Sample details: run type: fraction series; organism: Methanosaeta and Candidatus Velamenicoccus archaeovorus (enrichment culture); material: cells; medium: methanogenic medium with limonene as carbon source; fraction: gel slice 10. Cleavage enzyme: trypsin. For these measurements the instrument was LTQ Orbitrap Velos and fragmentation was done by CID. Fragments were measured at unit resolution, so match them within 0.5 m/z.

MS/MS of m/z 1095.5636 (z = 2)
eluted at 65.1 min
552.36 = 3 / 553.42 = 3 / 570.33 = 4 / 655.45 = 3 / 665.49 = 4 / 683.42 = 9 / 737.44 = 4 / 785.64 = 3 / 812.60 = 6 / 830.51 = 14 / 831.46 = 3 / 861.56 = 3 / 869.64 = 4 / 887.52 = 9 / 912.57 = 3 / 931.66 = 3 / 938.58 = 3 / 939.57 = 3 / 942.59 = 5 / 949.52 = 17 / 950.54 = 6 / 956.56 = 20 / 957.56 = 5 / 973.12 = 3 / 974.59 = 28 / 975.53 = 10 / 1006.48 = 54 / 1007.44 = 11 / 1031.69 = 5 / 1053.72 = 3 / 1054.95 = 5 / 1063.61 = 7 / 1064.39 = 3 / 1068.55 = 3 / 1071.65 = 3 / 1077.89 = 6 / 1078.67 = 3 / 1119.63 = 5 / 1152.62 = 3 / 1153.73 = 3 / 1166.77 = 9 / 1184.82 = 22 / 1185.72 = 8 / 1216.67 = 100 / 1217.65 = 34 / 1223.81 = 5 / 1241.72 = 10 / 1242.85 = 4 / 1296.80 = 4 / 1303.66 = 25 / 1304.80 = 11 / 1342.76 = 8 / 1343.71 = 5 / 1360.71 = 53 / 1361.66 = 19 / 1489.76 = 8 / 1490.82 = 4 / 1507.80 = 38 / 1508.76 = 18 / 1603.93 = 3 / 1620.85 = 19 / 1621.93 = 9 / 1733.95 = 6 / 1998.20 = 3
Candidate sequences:
- AGVTQIIFGSPLGPDM(+15.99)TNSIR, 99%
PTMs: oxidation on M16 | Monoisotopic mass: 2189.1151 Da | Bond coverage: 11 of 20 | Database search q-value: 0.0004 | Precursor neutral mass: 2189.113 Da
Fragment ions:
737.44 → y6
949.52 → y8
1006.48 → y9
1119.63 → y10
1216.67 → y11
1303.66 → y12
1360.71 → y13
1507.80 → y14
1620.85 → y15
1733.95 → y16
1031.69 → y19(2+)
570.33 → b6
683.42 → b7
830.51 → b8
887.52 → b9
974.59 → b10
1071.65 → b11
1184.82 → b12
1241.72 → b13
1342.76 → y13-H2O
1489.76 → y14-H2O
973.12 → y18-H2O(2+)
552.36 → b6-H2O
665.49 → b7-H2O
812.60 → b8-H2O
869.64 → b9-H2O
956.56 → b10-H2O
1053.72 → b11-H2O
1166.77 → b12-H2O
1223.81 → b13-H2O
655.45 → a7
831.46 → b8 13C
950.54 → y8 13C
975.53 → b10 13C
1007.44 → y9 13C
1185.72 → b12 13C
1217.65 → y11 13C
1242.85 → b13 13C
1304.80 → y12 13C
1361.66 → y13 13C
1508.76 → y14 13C
1621.93 → y15 13C